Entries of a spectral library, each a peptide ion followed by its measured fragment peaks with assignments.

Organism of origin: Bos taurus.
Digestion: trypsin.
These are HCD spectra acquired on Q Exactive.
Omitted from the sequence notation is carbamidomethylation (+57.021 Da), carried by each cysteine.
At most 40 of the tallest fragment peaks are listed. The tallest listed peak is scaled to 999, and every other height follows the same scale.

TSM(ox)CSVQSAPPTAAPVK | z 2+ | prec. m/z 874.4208
- 231.087 (46)
- 289.162 (148)
- 303.982 (129)
- 336.123 (48) b3
- 343.235 (288) y3
- 414.270 (110) y4
- 438.234 (105) int. PPTAA
- 445.248 (74)
- 474.164 (48)
- 496.153 (43) b4
- 565.175 (42) b5-H2O
- 664.238 (77) b6-H2O
- 666.270 (42)
- 683.407 (64) y7
- 690.620 (43)
- 780.304 (46)
- 780.462 (999) y8
- 780.789 (41)
- 811.504 (425)
- 821.785 (61)
- 822.298 (63)
- 828.796 (49)
- 834.789 (51)
- 843.800 (69)
- 851.494 (212) y9
- 852.330 (45)
- 852.790 (53)
- 938.532 (357) y10
- 950.371 (78) b9-H2O
- 968.385 (45) b9
- 1022.460 (148)
- 1023.450 (88)
- 1049.566 (178) y11-NH3
- 1050.554 (91)
- 1066.587 (251) y11
- 1165.641 (131)
- 1166.658 (84)
- 1252.687 (124) y13
- 1412.719 (44) y14
- 1413.725 (65) y14 13C
Confidence: secure, 99%

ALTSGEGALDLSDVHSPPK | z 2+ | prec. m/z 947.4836
- 171.077 (115)
- 185.128 (190) b2
- 216.835 (999)
- 244.165 (134) y2
- 286.177 (124) b3
- 303.969 (211)
- 341.218 (974) y3
- 355.198 (140) b4-H2O
- 428.252 (268) y4
- 515.257 (111)
- 529.307 (535)
- 565.312 (189) y5
- 598.287 (154) b7-H2O
- 617.287 (106)
- 664.375 (184) y6
- 669.330 (128) b8-H2O
- 687.334 (195) b8
- 745.393 (135)
- 761.889 (119)
- 779.405 (108) y7
- 804.903 (209) y16 2+
- 805.394 (140)
- 846.416 (155) y17-H2O 2+
- 855.426 (284) y17 2+
- 866.436 (311) y8
- 938.468 (329) p-H2O 2+
- 979.524 (350) y9
- 980.515 (166)
- 1094.553 (595) y10
- 1207.643 (496) y11
- 1247.634 (123)
- 1251.629 (108)
- 1278.674 (214) y12
- 1335.707 (529) y13
- 1337.674 (121)
- 1365.647 (226)
- 1464.741 (191) y14
- 1521.762 (145) y15
- 1553.761 (362) b16
- 1608.787 (144) y16
Confidence: secure, 99%

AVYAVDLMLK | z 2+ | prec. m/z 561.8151
- 143.118 (999) a2
- 147.113 (288) y1
- 159.077 (142)
- 171.113 (355) b2
- 201.124 (269)
- 204.135 (176)
- 207.113 (362)
- 214.120 (122)
- 226.156 (168)
- 235.107 (347)
- 244.166 (562)
- 260.198 (131) y2
- 263.103 (254)
- 283.144 (262)
- 303.999 (526)
- 304.131 (195)
- 311.141 (152)
- 322.187 (153)
- 334.178 (139) b3
- 426.166 (400)
- 489.222 (131)
- 504.326 (168) y4
- 538.759 (164)
- 539.257 (171)
- 541.254 (202)
- 545.238 (121)
- 574.263 (145)
- 574.780 (199)
- 617.793 (396)
- 618.290 (575)
- 619.346 (252) y5
- 689.841 (149)
- 699.824 (173)
- 718.419 (518) y6
- 735.331 (278)
- 789.460 (467) y7
- 893.461 (248)
- 952.521 (690) y8
- 977.443 (188)
- 978.431 (229)
Confidence: secure, 99%

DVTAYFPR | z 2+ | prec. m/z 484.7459
- 143.118 (146)
- 145.097 (180)
- 147.113 (349)
- 171.113 (202)
- 175.120 (229) y1
- 187.108 (999) a2
- 187.145 (165)
- 197.129 (222)
- 199.181 (640)
- 201.123 (199)
- 215.103 (260) b2
- 215.140 (182)
- 216.412 (877)
- 216.440 (163)
- 217.219 (148)
- 217.237 (170)
- 217.256 (143)
- 227.176 (255)
- 231.113 (260)
- 243.134 (210)
- 244.166 (304)
- 249.162 (233)
- 272.172 (140) y2
- 298.140 (171) b3-H2O
- 303.989 (302)
- 419.241 (162) y3
- 444.245 (592)
- 448.279 (182)
- 557.327 (178)
- 562.364 (160)
- 582.302 (611) y4
- 653.339 (378) y5
- 686.370 (391)
- 693.369 (667)
- 725.365 (199)
- 726.365 (446)
- 743.432 (491)
- 754.387 (926) y6
- 825.438 (137)
- 856.469 (468)
Confidence: secure, 99%